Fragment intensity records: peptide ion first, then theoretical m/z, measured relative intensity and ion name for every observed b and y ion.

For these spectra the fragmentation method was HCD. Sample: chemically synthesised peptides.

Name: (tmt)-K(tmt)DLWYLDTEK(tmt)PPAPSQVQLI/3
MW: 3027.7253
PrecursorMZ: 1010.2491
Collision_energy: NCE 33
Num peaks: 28
132.102 7 y1
245.186 8 y2
351.731 9 b2^2
373.245 4 y3
408.273 4 b3^2
501.313 7 b4^2
582.845 13 b5^2
587.428 4 b1
639.387 13 b6^2
696.900 28 b7^2
702.455 6 b2
747.424 6 b8^2
784.456 6 y7
811.945 9 b9^2
815.539 3 b3
952.546 3 y9
990.574 100 b10^2
1001.618 4 b4
1039.100 6 b11^2
1049.599 22 y10
1123.145 41 b13^2
1164.682 3 b5
1215.188 5 b15^2
1277.766 2 b6
1279.217 15 b16^2
1328.751 12 b17^2
1392.793 10 b7
1622.883 2 b9

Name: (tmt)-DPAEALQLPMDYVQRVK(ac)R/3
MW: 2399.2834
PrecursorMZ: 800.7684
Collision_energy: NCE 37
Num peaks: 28
175.119 27 y1
345.197 81 b1
442.250 2 b2
444.293 6 y3
495.796 100 y7^2
513.287 8 b3
553.309 3 y8^2
600.394 2 y4
618.830 2 y9^2
642.330 34 b4
667.356 23 y10^2
713.367 57 b5
723.898 11 y11^2
728.453 2 y5
787.927 4 y12^2
826.451 35 b6
844.469 8 y13^2
879.988 15 y14^2
944.509 5 y15^2
954.509 33 b7
979.006 4 b15^2
980.028 7 y16^2
990.584 13 y7
1028.554 99 y17^2
1067.593 16 b8
1113.593 6 b17^2
1333.704 9 y10
1410.714 5 b11

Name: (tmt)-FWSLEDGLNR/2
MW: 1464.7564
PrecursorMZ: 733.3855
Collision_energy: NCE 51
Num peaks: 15
175.119 100 y1
289.162 14 y2
352.172 2 y6^2
377.239 94 b1
402.246 3 y3
459.267 82 y4
563.318 38 b2
574.294 6 y5
650.350 46 b3
703.337 2 y6
763.434 9 b4
816.421 2 y7
892.477 3 b5
903.453 2 y8
1007.504 5 b6

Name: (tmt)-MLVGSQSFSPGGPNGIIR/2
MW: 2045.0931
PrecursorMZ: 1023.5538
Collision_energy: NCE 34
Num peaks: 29
175.119 29 y1
288.203 6 y2
361.211 86 b1
458.309 7 y4
474.295 100 b2
572.352 2 y5
573.363 74 b3
630.385 21 b4
669.404 7 y6
717.417 17 b5
726.426 8 y7
783.447 6 y8
845.475 22 b6
880.500 56 y9
932.507 23 b7
967.532 24 y10
1079.576 21 b8
1114.600 18 y11
1166.608 36 b9
1201.632 24 y12
1320.682 5 b11
1329.691 10 y13
1377.703 5 b12
1416.723 15 y14
1473.745 61 y15
1474.756 28 b13
1572.813 31 y16
1685.897 17 y17
1871.989 3 b17

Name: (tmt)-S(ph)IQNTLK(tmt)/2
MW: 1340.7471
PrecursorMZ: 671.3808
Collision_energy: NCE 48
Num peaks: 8
376.276 100 y1
397.169 23 b1
489.360 41 y2
590.407 21 y3
638.311 2 b3
704.450 21 y4
832.509 7 y5
945.593 2 y6

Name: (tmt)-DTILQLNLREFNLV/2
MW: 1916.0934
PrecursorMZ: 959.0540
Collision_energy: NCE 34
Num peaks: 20
231.170 11 y2
345.197 100 b1
446.245 69 b2
559.329 81 b3
648.896 27 b9^2
672.413 55 b4
713.417 19 b10^2
786.951 24 b11^2
800.472 75 b5
843.972 87 b12^2
890.509 19 y7
900.514 69 b13^2
913.556 33 b6
1004.552 28 y8
1027.599 24 b7
1117.636 24 y9
1140.683 14 b8
1245.695 41 y10
1358.779 52 y11
1572.895 46 b11

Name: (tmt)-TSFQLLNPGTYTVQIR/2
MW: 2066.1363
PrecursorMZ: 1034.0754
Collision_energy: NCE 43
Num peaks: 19
175.119 38 y1
288.203 14 y2
331.218 40 b1
416.262 9 y3
418.250 46 b2
515.330 10 y4
565.318 40 b3
616.378 5 y5
693.377 100 b4
779.441 11 y6
806.461 49 b5
880.489 6 y7
919.545 25 b6
937.510 8 y8
1033.588 20 b7
1034.563 49 y9
1148.606 19 y10
1261.690 17 y11
1374.774 8 y12

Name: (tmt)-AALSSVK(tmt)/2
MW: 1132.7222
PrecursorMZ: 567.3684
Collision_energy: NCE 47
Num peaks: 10
301.207 34 b1
372.244 38 b2
376.276 100 y1
475.344 7 y2
485.328 14 b3
562.376 4 y3
572.361 10 b4
649.408 5 y4
659.393 7 b5
762.492 4 y5

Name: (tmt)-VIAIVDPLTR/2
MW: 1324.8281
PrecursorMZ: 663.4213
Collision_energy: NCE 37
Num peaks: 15
175.119 11 y1
276.167 1 y2
329.239 20 b1
442.323 9 b2
486.303 100 y4
513.360 18 b3
601.330 1 y5
626.444 14 b4
700.399 2 y6
725.512 6 b5
813.483 2 y7
840.539 55 b6
884.520 6 y8
997.604 11 y9
1050.676 2 b8

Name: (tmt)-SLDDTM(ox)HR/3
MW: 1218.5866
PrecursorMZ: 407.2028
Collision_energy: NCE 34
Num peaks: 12
156.593 13 y2^2
175.119 52 y1
280.634 18 y4^2
312.178 83 y2
317.202 58 b1
430.286 60 b2
459.213 21 y3
545.313 100 b3
560.261 10 y4
660.340 90 b4
675.288 6 y5
761.388 11 b5

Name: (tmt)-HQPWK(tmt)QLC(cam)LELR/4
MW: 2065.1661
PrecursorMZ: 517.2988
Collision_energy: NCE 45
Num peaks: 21
175.119 43 y1
184.118 15 b1^2
248.147 29 b2^2
288.203 48 y2
296.674 3 b3^2
367.229 100 b1
379.231 9 b5^3
389.714 1 b4^2
417.246 11 y3
421.917 2 b6^3
495.288 70 b2
530.330 15 y4
568.342 7 b5^2
632.372 2 b6^2
644.884 8 y8^2
690.360 28 y5
737.924 3 y9^2
778.420 3 b4
786.450 3 y10^2
803.444 14 y6
931.503 7 y7